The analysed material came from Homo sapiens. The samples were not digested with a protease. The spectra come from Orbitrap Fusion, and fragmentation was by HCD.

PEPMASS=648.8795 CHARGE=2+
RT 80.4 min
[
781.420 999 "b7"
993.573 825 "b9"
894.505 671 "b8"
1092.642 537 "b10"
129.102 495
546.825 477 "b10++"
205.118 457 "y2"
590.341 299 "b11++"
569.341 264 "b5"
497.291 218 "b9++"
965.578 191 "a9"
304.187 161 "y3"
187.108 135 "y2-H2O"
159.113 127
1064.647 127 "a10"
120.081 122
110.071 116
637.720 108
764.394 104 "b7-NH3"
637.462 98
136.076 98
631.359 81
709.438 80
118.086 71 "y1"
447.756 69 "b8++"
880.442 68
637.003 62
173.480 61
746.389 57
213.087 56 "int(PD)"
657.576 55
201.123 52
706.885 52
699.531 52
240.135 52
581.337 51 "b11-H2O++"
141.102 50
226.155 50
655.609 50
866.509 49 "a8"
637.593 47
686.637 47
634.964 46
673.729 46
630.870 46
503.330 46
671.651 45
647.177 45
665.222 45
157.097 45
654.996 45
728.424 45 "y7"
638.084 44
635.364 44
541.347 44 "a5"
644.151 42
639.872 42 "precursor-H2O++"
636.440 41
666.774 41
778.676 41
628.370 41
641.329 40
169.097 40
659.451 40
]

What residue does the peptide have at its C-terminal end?
Valine, V.

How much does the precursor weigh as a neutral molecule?
1295.744 Da, from (m/z − 1.00728) × 2.

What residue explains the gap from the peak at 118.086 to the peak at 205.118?
The gap comes to 87.032. The residue that fits is serine (S), residue mass 87.032.

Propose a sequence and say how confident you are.
1) RLIGEPDLVVSV	firm, 99%

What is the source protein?
RecQ-mediated genome instability protein 1 (RMI1, Q9H9A7), residues 209 to 220.

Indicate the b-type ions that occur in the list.
b5, b7, b8, b9, b10 and b11.

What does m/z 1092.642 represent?
m/z 1092.642 is assigned as b10, that is, the first 10 residues (RLIGEPDLVV), charge 1+.

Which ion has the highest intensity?
m/z: 781.420 | Ion: b7 | Description: the first 7 residues (RLIGEPD), charge 1+